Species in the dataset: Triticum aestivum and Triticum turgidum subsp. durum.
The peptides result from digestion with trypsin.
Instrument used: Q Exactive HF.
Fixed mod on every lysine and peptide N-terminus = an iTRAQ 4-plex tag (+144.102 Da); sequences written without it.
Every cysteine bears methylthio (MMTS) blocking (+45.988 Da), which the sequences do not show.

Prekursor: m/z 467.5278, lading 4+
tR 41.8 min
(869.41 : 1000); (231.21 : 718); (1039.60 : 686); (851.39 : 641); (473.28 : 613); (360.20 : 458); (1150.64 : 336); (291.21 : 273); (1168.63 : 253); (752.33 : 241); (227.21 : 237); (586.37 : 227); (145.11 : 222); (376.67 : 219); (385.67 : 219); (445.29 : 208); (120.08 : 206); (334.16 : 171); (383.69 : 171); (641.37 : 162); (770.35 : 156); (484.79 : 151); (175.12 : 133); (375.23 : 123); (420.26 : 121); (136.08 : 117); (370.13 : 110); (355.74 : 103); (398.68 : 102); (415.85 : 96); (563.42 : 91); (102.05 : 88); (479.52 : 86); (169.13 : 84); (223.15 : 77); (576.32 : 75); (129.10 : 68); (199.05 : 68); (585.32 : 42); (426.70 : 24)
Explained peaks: 291.21 [y1]; 563.42 [y2]; 355.74 [y3^2]; 420.26 [y4^2]; 484.79 [y5^2]; 1039.60 [y6]; 1168.63 [y7]; 641.37 [y8^2]; 360.20 [b2]; 473.28 [b3]; 586.37 [b4]; 1150.64 [y7-18]; 576.32 [y7-17^2]; 445.29 [a3]; 102.05 [imm E]; 120.08 [imm F]; 145.11 [tag ion]
First choice: SQIILEAEEFKK
Chance of being right: 99%
Intensity explained: 47%
Bonds covered: 10 of 11
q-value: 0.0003